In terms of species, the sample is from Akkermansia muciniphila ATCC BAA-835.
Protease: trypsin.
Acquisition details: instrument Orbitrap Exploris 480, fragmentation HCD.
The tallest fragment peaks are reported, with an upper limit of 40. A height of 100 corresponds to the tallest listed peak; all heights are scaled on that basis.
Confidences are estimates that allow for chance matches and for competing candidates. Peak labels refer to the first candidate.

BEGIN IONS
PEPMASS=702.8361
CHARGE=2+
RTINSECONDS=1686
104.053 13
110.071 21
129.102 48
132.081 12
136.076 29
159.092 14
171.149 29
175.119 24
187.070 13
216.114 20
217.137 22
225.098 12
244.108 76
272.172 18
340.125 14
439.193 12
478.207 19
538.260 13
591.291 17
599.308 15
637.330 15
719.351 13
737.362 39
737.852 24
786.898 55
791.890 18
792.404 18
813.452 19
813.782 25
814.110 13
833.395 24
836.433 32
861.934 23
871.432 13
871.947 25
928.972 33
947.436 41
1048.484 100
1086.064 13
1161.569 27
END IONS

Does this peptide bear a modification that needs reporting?
No modification to report.

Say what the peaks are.
175.119 [y1 +R], 478.207 [y4 +EAC], 591.291 [y5 +I], 719.351 [y6 +Q], 833.395 [y7 +N], 947.436 [y8 +N], 1048.484 [y9 +T], 1161.569 [y10 +I], 244.108 [b2 +GW], 216.114 [a2], 159.092 [immonium W]

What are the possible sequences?
GWITNNQIEACR
Probability correct: 0.99

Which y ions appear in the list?
y1, y4, y5, y6, y7, y8, y9 and y10.